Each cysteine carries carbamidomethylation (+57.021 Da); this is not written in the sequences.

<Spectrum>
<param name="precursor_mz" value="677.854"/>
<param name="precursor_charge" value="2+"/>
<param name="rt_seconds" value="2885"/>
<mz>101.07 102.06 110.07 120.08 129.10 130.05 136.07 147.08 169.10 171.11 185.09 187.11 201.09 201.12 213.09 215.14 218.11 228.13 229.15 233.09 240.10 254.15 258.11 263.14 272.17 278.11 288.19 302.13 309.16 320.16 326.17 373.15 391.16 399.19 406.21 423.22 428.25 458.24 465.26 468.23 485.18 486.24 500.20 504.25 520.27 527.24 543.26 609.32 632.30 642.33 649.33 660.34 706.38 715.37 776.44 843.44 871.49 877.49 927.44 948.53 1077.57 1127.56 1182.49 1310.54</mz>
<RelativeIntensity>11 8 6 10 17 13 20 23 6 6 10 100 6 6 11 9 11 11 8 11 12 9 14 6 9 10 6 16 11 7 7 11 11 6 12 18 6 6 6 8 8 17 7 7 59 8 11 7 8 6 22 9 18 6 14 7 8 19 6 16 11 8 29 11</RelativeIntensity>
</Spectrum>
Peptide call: VSGPPPNPPPIDPA
Est. probability: 0.90
Elemental formula: C62H95N15O19
Calculated monoisotopic mass: 1353.6929 Da
Share of listed intensity explained: 36%
Source protein: Plasmalemma vesicle-associated protein (Plvap, Q91VC4)
Taxon: Mus musculus
Assignments: 187.11 -> b2, 520.27 -> internal PPPID, 649.33 -> b7, 423.22 -> internal PPID, 706.38 -> y7, 302.13 -> y3, 406.21 -> internal PPPN, 309.16 -> internal PPN, 632.30 -> b7-NH3, 609.32 -> y6, 843.44 -> b9, 326.17 -> internal PID, 169.10 -> b2-H2O

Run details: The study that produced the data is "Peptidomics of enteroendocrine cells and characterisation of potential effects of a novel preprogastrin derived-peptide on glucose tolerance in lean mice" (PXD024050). Biological source: Mus musculus. Take into account that no protease digestion was applied to these peptides. Source instrument: Q Exactive.